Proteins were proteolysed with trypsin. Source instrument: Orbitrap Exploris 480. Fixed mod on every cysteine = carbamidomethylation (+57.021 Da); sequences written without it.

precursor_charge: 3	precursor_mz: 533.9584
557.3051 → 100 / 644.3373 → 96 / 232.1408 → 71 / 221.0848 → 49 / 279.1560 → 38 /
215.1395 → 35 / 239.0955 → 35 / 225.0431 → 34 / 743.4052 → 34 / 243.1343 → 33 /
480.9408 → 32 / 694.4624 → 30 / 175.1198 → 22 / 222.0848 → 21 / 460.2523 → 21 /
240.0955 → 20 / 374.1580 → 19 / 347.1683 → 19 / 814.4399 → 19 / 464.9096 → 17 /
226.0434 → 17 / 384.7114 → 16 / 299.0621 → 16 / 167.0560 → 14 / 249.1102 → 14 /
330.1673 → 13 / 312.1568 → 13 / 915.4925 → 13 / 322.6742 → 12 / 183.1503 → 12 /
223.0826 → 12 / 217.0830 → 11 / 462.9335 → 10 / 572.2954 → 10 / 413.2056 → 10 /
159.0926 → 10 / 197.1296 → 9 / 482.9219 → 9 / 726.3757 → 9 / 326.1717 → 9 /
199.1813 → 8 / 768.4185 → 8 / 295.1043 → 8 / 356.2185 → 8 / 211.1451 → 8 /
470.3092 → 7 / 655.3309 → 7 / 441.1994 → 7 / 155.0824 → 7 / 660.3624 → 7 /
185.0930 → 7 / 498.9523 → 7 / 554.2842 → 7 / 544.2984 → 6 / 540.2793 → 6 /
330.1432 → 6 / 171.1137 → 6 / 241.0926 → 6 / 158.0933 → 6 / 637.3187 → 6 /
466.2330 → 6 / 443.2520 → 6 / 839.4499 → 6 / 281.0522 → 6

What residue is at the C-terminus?
Arginine, i.e. R.

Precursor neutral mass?
The m/z less the proton mass (1.00728), all multiplied by 3, is 1598.853 Da.

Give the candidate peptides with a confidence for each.
LELSELTAVSPLDGR
Conf.: confident, 99%

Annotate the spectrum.
158.0933 = y1-NH3; 171.1137 = int. AV; 175.1198 = y1; 183.1503 = int. PL-CO; 185.0930 = int. SP; 211.1451 = int. PL; 215.1395 = a2; 217.0830 = int. SE; 232.1408 = y2; 243.1343 = b2; 279.1560 = y5^2; 312.1568 = int. ELS-H2O; 322.6742 = y6^2; 326.1717 = int. PLD; 330.1432 = y3-NH3; 330.1673 = int. ELS; 347.1683 = y3; 356.2185 = b3; 413.2056 = int. SPLD; 443.2520 = b4; 460.2523 = y4; 540.2793 = y5-NH3; 544.2984 = a5; 554.2842 = b5-H2O; 557.3051 = y5; 572.2954 = b5; 644.3373 = y6; 726.3757 = y7-NH3; 743.4052 = y7; 768.4185 = b7-H2O; 814.4399 = y8; 839.4499 = b8-H2O; 915.4925 = y9

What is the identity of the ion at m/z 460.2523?
What appears at m/z 460.2523 is y4, namely the last 4 residues (LDGR), charge 1+.

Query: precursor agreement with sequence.
Calculated m/z 533.9578 implies an error of +1.1 ppm.

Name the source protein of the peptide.
Adenylosuccinate lyase (CHLRE_13g565450v5, A0A2K3CZ88), residues 62 to 76.

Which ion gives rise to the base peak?
m/z 557.3051 represents y5, namely the last 5 residues (PLDGR), charge 1+.